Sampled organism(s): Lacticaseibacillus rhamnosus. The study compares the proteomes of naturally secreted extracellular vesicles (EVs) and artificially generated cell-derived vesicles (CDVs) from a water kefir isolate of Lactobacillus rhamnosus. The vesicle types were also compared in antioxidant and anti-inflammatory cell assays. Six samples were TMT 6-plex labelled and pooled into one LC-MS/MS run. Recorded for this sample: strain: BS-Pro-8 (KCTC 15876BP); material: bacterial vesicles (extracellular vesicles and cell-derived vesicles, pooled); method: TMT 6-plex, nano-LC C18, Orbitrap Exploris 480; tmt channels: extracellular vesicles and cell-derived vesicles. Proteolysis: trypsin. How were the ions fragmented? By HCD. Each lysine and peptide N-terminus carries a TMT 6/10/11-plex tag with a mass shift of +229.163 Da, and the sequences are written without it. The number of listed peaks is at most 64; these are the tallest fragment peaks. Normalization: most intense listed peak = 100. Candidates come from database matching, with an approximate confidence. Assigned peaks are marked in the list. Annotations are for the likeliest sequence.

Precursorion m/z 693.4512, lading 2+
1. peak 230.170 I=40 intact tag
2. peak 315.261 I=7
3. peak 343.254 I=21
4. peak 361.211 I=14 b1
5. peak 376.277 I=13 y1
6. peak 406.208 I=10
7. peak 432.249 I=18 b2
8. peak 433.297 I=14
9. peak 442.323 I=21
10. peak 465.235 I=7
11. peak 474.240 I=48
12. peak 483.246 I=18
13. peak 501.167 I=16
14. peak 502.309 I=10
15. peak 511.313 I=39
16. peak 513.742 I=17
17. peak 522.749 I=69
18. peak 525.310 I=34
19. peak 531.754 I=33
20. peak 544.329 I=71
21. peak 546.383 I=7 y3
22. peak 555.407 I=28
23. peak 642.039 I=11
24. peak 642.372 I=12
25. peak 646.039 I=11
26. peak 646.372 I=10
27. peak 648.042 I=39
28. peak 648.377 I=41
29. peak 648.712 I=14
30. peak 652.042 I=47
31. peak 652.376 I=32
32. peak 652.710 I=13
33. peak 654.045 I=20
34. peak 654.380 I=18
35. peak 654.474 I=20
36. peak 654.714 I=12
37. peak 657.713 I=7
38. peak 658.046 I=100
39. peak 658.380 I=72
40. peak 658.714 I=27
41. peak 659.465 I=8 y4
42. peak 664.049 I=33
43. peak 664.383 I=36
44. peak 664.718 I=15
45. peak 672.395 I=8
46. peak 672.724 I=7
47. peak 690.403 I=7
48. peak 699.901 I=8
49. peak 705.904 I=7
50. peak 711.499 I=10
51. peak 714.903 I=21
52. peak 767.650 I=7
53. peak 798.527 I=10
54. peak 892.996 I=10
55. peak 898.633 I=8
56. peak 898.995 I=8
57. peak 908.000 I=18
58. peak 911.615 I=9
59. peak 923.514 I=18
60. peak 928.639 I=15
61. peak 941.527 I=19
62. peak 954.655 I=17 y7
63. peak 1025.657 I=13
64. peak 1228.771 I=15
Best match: MAPVVLGLK
Estimated confidence: 90%
Formula: C59[13C]8H118N12[15N]2O14S; Calculated monoisotopic mass: 1384.8882 Da; Intensity explained: 8%; Bonds covered: 5 of 8; Order taken from the database: P3-V5, G7-L8